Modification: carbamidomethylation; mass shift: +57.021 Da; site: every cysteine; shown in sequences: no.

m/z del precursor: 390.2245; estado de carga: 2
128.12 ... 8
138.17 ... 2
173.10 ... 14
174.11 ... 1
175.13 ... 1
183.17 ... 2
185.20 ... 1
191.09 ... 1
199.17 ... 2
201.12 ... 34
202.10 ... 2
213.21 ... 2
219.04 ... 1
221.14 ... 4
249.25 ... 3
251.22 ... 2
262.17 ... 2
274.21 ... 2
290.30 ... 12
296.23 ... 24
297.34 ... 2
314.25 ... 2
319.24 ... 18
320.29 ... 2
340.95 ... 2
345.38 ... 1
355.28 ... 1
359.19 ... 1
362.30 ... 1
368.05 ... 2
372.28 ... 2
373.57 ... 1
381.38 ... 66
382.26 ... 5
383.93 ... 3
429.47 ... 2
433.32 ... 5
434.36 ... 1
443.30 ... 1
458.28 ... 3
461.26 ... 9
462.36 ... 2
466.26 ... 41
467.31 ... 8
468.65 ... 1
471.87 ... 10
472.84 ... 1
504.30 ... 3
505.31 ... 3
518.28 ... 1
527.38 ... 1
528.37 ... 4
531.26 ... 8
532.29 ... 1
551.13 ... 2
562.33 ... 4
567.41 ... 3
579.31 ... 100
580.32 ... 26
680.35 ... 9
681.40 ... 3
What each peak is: 319.24: y3 +GSR; 466.26: y4 +F; 579.31: y5 +L; 290.30: y5++; 680.35: y6 +T; 201.12: b2 +VT; 314.25: b3 +L; 461.26: b4 +F; 562.33: y5-NH3; 296.23: b3-H2O; 173.10: a2; 433.32: a4; 381.38: precursor-H2O++; 462.36: b4 isotope; 467.31: y4 isotope; 580.32: y5 isotope; 681.40: y6 isotope
Proposed peptide: VTLFGSR 0.99
Modified residues: none
Elemental formula: C35H58N10O10
Calculated monoisotopic mass: 778.4337 Da
Precursor mass error: +0.9 ppm
Matched intensity: 78%
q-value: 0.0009
Precursor neutral mass: 778.434 Da

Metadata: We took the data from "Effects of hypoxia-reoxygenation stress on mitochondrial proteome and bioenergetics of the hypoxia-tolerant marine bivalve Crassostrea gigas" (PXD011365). Derived from Magallana gigas. Sample conditions: material: gill mitochondria; extract: phosphoprotein-enriched mitochondrial proteins. Protease: trypsin. Fragment m/z values are accurate only to about 0.5.